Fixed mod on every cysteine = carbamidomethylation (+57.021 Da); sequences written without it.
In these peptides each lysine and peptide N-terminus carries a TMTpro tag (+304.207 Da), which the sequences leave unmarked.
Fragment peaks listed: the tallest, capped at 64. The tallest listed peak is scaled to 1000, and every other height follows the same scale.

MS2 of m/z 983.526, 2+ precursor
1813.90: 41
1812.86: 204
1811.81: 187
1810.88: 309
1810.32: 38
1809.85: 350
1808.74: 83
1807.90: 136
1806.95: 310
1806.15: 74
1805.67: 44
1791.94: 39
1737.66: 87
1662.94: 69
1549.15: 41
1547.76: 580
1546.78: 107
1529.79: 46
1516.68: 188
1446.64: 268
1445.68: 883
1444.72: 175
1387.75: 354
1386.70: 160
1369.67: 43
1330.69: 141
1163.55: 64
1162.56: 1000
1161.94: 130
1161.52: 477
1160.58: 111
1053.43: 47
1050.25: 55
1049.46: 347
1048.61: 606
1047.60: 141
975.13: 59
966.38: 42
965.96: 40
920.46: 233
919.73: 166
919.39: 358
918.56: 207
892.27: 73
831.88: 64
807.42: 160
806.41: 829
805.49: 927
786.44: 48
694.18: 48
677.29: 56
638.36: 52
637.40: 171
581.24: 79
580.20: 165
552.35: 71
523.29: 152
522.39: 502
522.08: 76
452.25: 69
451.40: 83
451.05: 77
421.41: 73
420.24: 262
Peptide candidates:
1. DCPEIELPADAK (prob. 0.99)
Calculated mass: 1965.0374 Da
Bond coverage: 10 of 11
From protein: Ribosomal silencing factor RsfS (rsfS, A0A291Q8A2)
Location: 111-122
Organism: Streptomyces formicae
Measured neutral mass: 1965.037 Da
Ion assignments:
1813.90: 41 "?"
1812.86: 204 "?"
1811.81: 187 "?"
1810.88: 309 "?"
1810.32: 38 "?"
1809.85: 350 "?"
1808.74: 83 "?"
1807.90: 136 "?"
1806.95: 310 "?"
1806.15: 74 "?"
1805.67: 44 "?"
1791.94: 39 "?"
1737.66: 87 "?"
1662.94: 69 "?"
1549.15: 41 "?"
1547.76: 580 "?"
1546.78: 107 "y11"
1529.79: 46 "y11-NH3"
1516.68: 188 "?"
1446.64: 268 "?"
1445.68: 883 "?"
1444.72: 175 "b10"
1387.75: 354 "?"
1386.70: 160 "y10"
1369.67: 43 "y10-NH3"
1330.69: 141 "?"
1163.55: 64 "?"
1162.56: 1000 "?"
1161.94: 130 "?"
1161.52: 477 "b7"
1160.58: 111 "y8"
1053.43: 47 "?"
1050.25: 55 "?"
1049.46: 347 "b6 M+1"
1048.61: 606 "b6"
1047.60: 141 "y7"
975.13: 59 "?"
966.38: 42 "?"
965.96: 40 "?"
920.46: 233 "?"
919.73: 166 "?"
919.39: 358 "b5"
918.56: 207 "y6"
892.27: 73 "?"
831.88: 64 "?"
807.42: 160 "?"
806.41: 829 "?"
805.49: 927 "y5"
786.44: 48 "?"
694.18: 48 "y10++"
677.29: 56 "b3"
638.36: 52 "y3 M+1"
637.40: 171 "y3"
581.24: 79 "b2 M+1"
580.20: 165 "b2"
552.35: 71 "a2"
523.29: 152 "y2 M+1"
522.39: 502 "y2"
522.08: 76 "?"
452.25: 69 "?"
451.40: 83 "y1"
451.05: 77 "?"
421.41: 73 "b1 M+1"
420.24: 262 "b1"

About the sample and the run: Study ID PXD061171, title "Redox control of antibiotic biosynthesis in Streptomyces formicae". The material is from Streptomyces formicae. Conditions of this sample: material: whole-cell biomass; medium: SFM agar; time: 5 days growth. The digesting enzyme was trypsin. Tandem mass spectra were obtained on Orbitrap Eclipse by means of CID fragmentation. Fragment masses are of low resolution, good to about 0.5 m/z.